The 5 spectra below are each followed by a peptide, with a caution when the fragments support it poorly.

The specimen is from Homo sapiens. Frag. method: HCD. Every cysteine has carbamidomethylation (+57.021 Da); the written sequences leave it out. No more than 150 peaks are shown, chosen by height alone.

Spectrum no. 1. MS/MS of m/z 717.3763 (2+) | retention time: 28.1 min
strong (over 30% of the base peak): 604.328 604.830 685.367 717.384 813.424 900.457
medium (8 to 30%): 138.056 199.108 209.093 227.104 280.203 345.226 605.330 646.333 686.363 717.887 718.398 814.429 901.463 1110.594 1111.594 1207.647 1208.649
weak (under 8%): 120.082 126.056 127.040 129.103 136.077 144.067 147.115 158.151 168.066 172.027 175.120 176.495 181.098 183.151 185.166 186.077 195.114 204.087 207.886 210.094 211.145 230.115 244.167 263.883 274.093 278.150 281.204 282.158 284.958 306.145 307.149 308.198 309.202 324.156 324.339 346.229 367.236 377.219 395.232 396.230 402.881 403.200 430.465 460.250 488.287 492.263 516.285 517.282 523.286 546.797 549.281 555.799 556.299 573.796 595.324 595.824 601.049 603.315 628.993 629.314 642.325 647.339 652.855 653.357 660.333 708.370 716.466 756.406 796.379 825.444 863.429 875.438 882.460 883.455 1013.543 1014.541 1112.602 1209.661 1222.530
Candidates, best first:
- EPPPLSGAPQDGIR | 99%
Assigned peaks: 175.120 y1; 183.151 internal PL-CO; 195.114 internal PP; 199.108 a2; 209.093 b2-H2O; 210.094 b2-H2O M+1; 211.145 internal PL; 227.104 b2; 306.145 b3-H2O; 307.149 b3-H2O M+1; 308.198 internal PPL; 309.202 internal PPL M+1; 324.156 b3; 345.226 y3; 346.229 y3 M+1; 395.232 internal PPLS; 403.200 b4-H2O; 460.250 y4; 516.285 b5-H2O; 523.286 internal PPLSGA; 546.797 y11-H2O^2; 555.799 y11^2; 556.299 y11^2 M+1; 595.324 y12-H2O^2; 595.824 y12-H2O^2 M+1; 603.315 b6-H2O; 604.328 y12^2; 604.830 y12^2 M+1; 605.330 y12^2 M+2; 652.855 y13^2; 653.357 y13^2 M+1; 660.333 b7-H2O; 685.367 y6; 708.370 prec-H2O^2; 756.406 y7; 813.424 y8; 814.429 y8 M+1; 900.457 y9; 901.463 y9 M+1; 1013.543 y10; 1014.541 y10 M+1; 1110.594 y11; 1111.594 y11 M+1; 1112.602 y11 M+2; 1207.647 y12; 1208.649 y12 M+1; 1209.661 y12 M+2

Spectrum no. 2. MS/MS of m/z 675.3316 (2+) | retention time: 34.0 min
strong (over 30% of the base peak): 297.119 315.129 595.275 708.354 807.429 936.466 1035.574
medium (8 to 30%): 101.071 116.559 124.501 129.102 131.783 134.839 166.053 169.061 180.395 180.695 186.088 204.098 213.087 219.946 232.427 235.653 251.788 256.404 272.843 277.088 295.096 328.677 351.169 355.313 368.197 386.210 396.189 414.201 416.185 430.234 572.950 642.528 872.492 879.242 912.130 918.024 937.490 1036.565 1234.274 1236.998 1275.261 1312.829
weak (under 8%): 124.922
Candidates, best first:
- EGQVEVLKATEM(+15.99) | 99%
Assigned peaks: 101.071 imm. Q; 166.053 y1; 169.061 b2-H2O; 186.088 internal GQ; 277.088 y2-H2O; 295.096 y2; 297.119 b3-H2O; 315.129 b3; 396.189 b4-H2O; 414.201 b4; 595.275 y5; 708.354 y6; 807.429 y7; 936.466 y8; 937.490 b9-NH3

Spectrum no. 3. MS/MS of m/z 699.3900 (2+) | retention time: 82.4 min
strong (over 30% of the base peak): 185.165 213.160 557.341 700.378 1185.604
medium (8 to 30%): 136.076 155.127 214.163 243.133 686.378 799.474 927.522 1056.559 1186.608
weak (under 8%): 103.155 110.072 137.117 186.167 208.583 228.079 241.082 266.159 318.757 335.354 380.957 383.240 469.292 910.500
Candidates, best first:
- (+42.01)-AVEEQLERILR | 60%
Assigned peaks: -

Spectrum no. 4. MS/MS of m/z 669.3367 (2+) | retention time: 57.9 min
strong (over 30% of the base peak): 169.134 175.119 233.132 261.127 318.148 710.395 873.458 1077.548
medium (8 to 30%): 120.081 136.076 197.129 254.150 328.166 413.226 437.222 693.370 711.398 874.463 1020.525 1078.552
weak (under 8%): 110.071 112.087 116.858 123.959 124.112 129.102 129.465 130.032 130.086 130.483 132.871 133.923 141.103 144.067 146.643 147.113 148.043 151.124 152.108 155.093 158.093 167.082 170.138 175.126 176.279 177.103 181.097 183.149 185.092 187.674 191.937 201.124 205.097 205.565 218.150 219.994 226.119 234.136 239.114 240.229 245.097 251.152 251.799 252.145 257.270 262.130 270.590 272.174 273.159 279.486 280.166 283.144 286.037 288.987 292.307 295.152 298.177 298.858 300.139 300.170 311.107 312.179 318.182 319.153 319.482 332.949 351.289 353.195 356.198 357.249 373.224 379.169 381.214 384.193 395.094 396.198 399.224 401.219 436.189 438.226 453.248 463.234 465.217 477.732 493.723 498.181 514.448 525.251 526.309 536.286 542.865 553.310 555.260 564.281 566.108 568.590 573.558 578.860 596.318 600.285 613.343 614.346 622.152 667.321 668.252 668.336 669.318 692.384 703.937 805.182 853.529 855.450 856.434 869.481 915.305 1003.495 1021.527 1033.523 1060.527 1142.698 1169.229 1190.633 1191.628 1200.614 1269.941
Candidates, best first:
- M(+15.99)LGFYPSITHR | 99%
Assigned peaks: 110.071 imm. H; 112.087 imm. R-NH3; 120.081 imm. F; 136.076 imm. Y; 158.093 y1-NH3; 167.082 internal PS-H2O; 175.119 y1; 177.103 internal GF-CO; 185.092 internal PS; 197.129 b2-CH4SO; 201.124 internal SI; 205.097 internal GF; 233.132 a2; 234.136 a2 M+1; 239.114 internal TH; 254.150 b3-CH4SO; 261.127 b2; 262.130 b2 M+1; 280.166 internal PSI-H2O; 295.152 y2-NH3; 298.177 internal PSI; 300.139 b3-H2O; 312.179 y2; 318.148 b3; 318.182 internal LGF; 319.153 b3 M+1; 396.198 y3-NH3; 399.224 internal PSIT; 401.219 b4-CH4SO; 413.226 y3; 437.222 a4; 438.226 a4 M+1; 465.217 b4; 526.309 y4; 536.286 internal PSITH; 564.281 b5-CH4SO; 596.318 y5-NH3; 613.343 y5; 614.346 y5 M+1; 692.384 y6-H2O; 693.370 y6-NH3; 710.395 y6; 711.398 y6 M+1; 855.450 y7-H2O; 856.434 y7-NH3; 873.458 y7; 874.463 y7 M+1; 1003.495 y8-NH3; 1020.525 y8; 1021.527 y8 M+1; 1060.527 y9-NH3; 1077.548 y9; 1078.552 y9 M+1; 1190.633 y10; 1191.628 y10 M+1

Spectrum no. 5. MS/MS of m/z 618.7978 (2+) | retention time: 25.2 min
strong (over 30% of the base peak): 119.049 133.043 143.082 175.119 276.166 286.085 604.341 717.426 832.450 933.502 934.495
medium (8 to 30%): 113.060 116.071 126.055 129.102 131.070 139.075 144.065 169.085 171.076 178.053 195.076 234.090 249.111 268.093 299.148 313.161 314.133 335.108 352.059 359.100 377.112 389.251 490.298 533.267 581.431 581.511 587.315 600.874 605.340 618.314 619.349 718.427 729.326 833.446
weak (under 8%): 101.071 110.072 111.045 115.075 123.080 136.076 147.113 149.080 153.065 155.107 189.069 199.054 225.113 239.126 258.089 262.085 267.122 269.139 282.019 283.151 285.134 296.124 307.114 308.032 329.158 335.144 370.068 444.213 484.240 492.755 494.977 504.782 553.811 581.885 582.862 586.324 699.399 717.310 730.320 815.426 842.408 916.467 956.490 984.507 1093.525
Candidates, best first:
- (+42.01)-TCTDINTLTR | 99%
Assigned peaks: 116.071 a1; 133.043 imm. C(cam); 144.065 b1; 175.119 y1; 234.090 internal CT-CO; 262.085 internal CT; 276.166 y2; 286.085 b2-H2O; 359.100 internal CTD-H2O; 377.112 internal CTD; 389.251 y3; 490.298 y4; 586.324 y5-H2O; 587.315 y5-NH3; 604.341 y5; 605.340 y5 M+1; 717.426 y6; 718.427 y6 M+1; 815.426 y7-NH3; 832.450 y7; 916.467 y8-NH3; 933.502 y8; 1093.525 y9